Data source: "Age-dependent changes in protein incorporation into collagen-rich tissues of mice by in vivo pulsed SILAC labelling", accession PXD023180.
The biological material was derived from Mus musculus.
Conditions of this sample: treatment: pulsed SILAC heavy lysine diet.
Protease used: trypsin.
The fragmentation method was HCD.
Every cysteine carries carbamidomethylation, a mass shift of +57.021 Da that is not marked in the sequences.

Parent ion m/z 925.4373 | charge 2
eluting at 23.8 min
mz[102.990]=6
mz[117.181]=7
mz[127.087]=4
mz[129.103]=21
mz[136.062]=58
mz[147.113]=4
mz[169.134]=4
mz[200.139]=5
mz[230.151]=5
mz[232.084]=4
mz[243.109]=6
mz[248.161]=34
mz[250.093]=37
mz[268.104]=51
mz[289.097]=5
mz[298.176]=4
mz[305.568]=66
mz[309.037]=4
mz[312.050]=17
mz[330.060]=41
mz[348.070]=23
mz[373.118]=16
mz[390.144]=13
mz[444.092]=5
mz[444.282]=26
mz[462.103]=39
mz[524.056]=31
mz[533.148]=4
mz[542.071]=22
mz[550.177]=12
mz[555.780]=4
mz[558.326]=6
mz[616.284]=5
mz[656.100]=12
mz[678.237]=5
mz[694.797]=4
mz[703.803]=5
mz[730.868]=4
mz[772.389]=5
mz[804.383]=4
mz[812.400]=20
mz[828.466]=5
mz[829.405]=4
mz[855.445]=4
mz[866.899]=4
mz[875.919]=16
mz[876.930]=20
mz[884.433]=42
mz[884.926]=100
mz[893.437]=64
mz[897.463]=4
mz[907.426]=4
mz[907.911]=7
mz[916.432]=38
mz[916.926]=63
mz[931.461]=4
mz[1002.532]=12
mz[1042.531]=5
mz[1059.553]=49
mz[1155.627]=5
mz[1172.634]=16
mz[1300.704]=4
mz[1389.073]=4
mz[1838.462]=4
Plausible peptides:
  QNM[Oxidation]CQIGSSNRNPVTK, probability 99%
Mods: oxidation on M3; Formula: C72H124N26O27S2; Calculated mass: 1848.8571 Da; Backbone bonds with an ion: 11 of 15; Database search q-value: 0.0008; Neutral mass: 1848.860 Da
Fragment matches: 147.11 = y1, 248.16 = y2, 444.28 = y4, 558.33 = y5, 828.47 = y7, 1002.53 = y9, 1059.55 = y10, 1172.63 = y11, 1300.70 = y12, 730.87 = y13++, 804.38 = y14++, 243.11 = b2, 390.14 = b3, 550.18 = b4, 678.24 = b5, 703.80 = b12++, 129.10 = y1-H2O, 230.15 = y2-H2O, 1042.53 = y10-NH3, 1155.63 = y11-NH3, 772.39 = y14-CH4SO++, 373.12 = b3-NH3, 533.15 = b4-NH3, 694.80 = b12-H2O++, 893.44 = precursor-CH4SO++, 916.43 = precursor-H2O++, 916.93 = precursor-NH3++, 298.18 = internal PVT